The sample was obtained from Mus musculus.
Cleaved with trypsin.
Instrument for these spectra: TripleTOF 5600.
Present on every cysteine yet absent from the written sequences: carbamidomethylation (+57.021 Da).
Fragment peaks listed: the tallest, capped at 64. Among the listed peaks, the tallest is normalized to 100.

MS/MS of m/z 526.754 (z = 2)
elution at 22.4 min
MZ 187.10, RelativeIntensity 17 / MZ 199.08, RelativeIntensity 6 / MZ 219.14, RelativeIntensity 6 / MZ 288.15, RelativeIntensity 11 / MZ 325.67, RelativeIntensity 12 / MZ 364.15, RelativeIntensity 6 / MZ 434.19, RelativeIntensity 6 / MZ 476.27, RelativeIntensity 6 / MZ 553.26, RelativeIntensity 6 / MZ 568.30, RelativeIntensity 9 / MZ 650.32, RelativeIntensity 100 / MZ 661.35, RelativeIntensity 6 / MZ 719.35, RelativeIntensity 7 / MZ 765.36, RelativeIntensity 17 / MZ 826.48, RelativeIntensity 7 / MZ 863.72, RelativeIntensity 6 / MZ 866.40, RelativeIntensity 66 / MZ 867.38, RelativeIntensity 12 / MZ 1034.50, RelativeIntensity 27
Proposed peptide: SVTDPQSYR [highly likely, 90%]
Monoisotopic mass: 1051.4934 Da
Matched intensity: 59%
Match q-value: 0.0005
Protein: Mitochondrial 2-oxodicarboxylate carrier (Slc25a21, Q8BZ09)
Residues: 45-53
Species: Mus musculus
Residues the ladder does not order: S1-V2, P5-R9
Marked peaks:
MZ 187.10, RelativeIntensity 17, id ? / MZ 199.08, RelativeIntensity 6, id ? / MZ 219.14, RelativeIntensity 6, id ? / MZ 288.15, RelativeIntensity 11, id ? / MZ 325.67, RelativeIntensity 12, id y5^2+ / MZ 364.15, RelativeIntensity 6, id ? / MZ 434.19, RelativeIntensity 6, id ? / MZ 476.27, RelativeIntensity 6, id ? / MZ 553.26, RelativeIntensity 6, id ? / MZ 568.30, RelativeIntensity 9, id ? / MZ 650.32, RelativeIntensity 100, id y5 / MZ 661.35, RelativeIntensity 6, id ? / MZ 719.35, RelativeIntensity 7, id ? / MZ 765.36, RelativeIntensity 17, id y6 / MZ 826.48, RelativeIntensity 7, id ? / MZ 863.72, RelativeIntensity 6, id ? / MZ 866.40, RelativeIntensity 66, id y7 / MZ 867.38, RelativeIntensity 12, id ? / MZ 1034.50, RelativeIntensity 27, id ?